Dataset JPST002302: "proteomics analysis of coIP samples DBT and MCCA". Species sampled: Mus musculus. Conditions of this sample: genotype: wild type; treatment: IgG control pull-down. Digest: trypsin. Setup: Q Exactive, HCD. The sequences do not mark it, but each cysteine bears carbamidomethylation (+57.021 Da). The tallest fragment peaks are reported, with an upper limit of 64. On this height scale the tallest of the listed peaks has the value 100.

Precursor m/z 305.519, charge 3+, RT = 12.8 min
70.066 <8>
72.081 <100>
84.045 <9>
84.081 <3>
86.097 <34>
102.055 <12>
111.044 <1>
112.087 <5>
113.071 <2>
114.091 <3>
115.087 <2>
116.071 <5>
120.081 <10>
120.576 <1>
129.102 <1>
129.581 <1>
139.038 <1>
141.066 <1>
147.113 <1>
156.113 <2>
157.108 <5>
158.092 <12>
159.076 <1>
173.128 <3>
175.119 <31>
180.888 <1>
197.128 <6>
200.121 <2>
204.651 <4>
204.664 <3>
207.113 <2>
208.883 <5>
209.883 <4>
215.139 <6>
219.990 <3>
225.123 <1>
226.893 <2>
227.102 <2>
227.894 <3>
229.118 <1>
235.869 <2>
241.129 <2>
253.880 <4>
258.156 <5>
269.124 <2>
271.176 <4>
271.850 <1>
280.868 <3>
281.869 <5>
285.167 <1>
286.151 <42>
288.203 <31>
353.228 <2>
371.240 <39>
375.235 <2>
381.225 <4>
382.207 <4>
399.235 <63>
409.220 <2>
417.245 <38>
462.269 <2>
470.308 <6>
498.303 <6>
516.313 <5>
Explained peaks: 175.119 is y1 | 288.203 is y2 | 417.245 is y3 | 516.313 is y4 | 286.151 is b2 | 399.235 is b3 | 200.121 is b3 2+ | 498.303 is b4 | 157.108 is y1-H2O | 158.092 is y1-NH3 | 271.176 is y2-NH3 | 269.124 is b2-NH3 | 381.225 is b3-H2O | 382.207 is b3-NH3 | 258.156 is a2 | 371.240 is a3 | 470.308 is a4 | 229.118 is int VE | 72.081 is V immonium | 84.045 is E-H2O immonium | 86.097 is L/I immonium | 102.055 is E immonium | 112.087 is R-NH3 immonium
Peptide: RELVELR
ID confidence: near certain
PTMs: none
Formula: C39H71N13O12
Monoisotopic mass: 913.5345 Da
Share of listed intensity explained: 80%
Backbone bonds with an ion: 5 of 6
Protein match: TFG protein (Tfg, Q9Z1A1)
Location: 107-113
Observed mass: 913.535 Da
Order taken from the database: R1-E2